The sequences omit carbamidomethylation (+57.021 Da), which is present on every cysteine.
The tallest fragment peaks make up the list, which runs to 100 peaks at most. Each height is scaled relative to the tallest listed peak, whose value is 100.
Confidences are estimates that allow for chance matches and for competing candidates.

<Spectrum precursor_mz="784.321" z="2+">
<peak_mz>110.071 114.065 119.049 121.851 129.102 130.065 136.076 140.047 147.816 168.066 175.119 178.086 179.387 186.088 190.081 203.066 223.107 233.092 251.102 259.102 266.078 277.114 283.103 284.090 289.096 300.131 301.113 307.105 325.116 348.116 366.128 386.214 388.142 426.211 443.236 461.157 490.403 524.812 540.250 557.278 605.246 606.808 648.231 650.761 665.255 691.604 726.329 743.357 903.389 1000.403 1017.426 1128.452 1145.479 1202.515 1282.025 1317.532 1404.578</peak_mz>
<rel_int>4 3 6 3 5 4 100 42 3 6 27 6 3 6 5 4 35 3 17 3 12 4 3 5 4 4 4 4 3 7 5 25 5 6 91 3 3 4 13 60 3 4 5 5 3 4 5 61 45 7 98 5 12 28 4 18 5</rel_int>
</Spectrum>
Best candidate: YSDGQNCWNGPNR 0.99
Modified residues: only the fixed ones; Calculated monoisotopic mass: 1566.6270 Da; Bond coverage: 11 of 12; Source protein: Glucosidase 2 subunit beta (NEMVEDRAFT_v1g245724, A7SJQ2); Protein positions: 474-486; Measured neutral mass: 1566.627 Da; Residues the ladder does not order: P11-N12
What each peak is: 136.076 [imm Y], 175.119 [y1], 186.088 [internal GQ], 203.066 [internal SD], 223.107 [a2], 233.092 [b2-18], 251.102 [b2], 300.131 [internal GQN], 301.113 [internal DGQ], 348.116 [b3-18], 366.128 [b3], 386.214 [y3], 426.211 [y4-17], 443.236 [y4], 461.157 [internal NCW], 540.250 [y5-17], 557.278 [y5], 648.231 [b6-17], 650.761 [y11-17^2], 665.255 [b6], 726.329 [y6-17], 743.357 [y6], 903.389 [y7], 1000.403 [y8-17], 1017.426 [y8], 1128.452 [y9-17], 1145.479 [y9], 1202.515 [y10], 1317.532 [y11], 1404.578 [y12]

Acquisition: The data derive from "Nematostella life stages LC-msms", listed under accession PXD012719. In terms of species, the sample is from Nematostella vectensis. Protein digestion was performed with trypsin. Measurements were performed with Q Exactive as the instrument. Multiply charged fragments may be listed at their singly charged m/z, since the data were charge-deconvoluted.